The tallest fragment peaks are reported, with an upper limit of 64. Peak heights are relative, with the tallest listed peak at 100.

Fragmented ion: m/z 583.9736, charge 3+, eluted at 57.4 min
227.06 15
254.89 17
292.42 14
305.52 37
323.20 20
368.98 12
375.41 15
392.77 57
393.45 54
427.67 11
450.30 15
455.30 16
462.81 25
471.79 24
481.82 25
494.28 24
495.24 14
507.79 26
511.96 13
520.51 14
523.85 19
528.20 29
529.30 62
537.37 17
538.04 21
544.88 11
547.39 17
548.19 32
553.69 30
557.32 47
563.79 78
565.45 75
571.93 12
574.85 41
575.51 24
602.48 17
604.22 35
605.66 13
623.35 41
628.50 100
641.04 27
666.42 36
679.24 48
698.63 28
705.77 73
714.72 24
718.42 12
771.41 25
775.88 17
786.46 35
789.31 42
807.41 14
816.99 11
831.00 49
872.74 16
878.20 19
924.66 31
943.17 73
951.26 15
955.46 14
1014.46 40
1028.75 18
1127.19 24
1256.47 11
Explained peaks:
393.45: y3 +AFR
494.28: y4 +T
623.35: y5 +E
368.98: y6++ +I
807.41: y7 +A
789.31: y14++
529.30: b5
771.41: b7 +EL
1014.46: b10 +TAA
507.79: b10++
1256.47: b12 +IE
679.24: b13++ +T
714.72: b14++ +A
718.42: y6-H2O
602.48: y11-H2O++
427.67: b8-H2O++
705.77: b14-H2O++
Peptide call: ATNLEELTAAIETAFR (99%)
Modifications: none
Molecular formula: C76H124N20O27
Theoretical neutral mass: 1748.8945 Da
Precursor error: +2.6 ppm
Cleavages seen: 9 of 15
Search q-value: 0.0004
Protein: D-alanine--D-alanine ligase (ddl, A0A2T5IF54)
Measured neutral mass: 1748.899 Da
Stretches of unproven order: A1-T2, N3-E5, E6-L7, T8-A9, F15-R16

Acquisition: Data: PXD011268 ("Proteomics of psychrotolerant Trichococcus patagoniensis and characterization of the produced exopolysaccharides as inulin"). The specimen is from Trichococcus patagoniensis. Recorded for this sample: strain: DSM 18806T; material: cells; treatment: growth at 30 °C; extract: French press lysate, in-gel tryptic digest; fraction: gel slice b. Digest: trypsin. For these measurements the instrument was LTQ Orbitrap and fragmentation was done by CID. Fragment tolerance: 0.5 m/z.